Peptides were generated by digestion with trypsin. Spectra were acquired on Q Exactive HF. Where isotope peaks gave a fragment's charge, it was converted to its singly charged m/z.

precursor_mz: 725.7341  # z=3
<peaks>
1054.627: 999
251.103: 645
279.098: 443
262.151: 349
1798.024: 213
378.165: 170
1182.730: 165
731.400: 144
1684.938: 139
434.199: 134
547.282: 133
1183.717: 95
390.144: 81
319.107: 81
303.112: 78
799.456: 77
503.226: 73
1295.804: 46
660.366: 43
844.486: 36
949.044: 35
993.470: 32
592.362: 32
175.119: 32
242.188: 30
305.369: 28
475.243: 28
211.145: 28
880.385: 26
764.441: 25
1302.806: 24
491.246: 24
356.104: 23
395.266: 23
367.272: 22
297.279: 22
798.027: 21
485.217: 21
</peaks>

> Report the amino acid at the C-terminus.
R = arginine.

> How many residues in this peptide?
Residue count: 20.

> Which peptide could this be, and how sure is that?
DYVLSC(cam)AALKPLLALLGDSR, very high

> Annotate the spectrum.
175.12 [y1], 262.15 [y2], 434.20 [y4], 547.28 [y5], 660.37 [y6], 731.40 [y7], 844.49 [y8], 1054.63 [y10], 1182.73 [y11], 1295.80 [y12], 799.46 [y15++], 1684.94 [y16], 1798.02 [y17], 949.04 [y18++], 279.10 [b2], 378.17 [b3], 491.25 [b4], 880.39 [b8], 993.47 [b9], 251.10 [a2], 211.15 [int(PL)], 242.19 [int(LK)], 303.11 [int(C(cam)AA)], 319.11 [int(SC(cam)A)], 390.14 [int(SC(cam)AA)], 395.27 [int(PLLA)]

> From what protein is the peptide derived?
Importin subunit alpha (BJF96_g5895, A0A2J8C101), residues 202 to 221.

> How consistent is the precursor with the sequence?
That is an error of +1.6 ppm, since the calculated m/z is 725.7329.

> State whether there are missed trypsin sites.
Zero.

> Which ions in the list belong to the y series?
y1, y2, y4, y5, y6, y7, y8, y10, y11, y12, y15, y16, y17 and y18.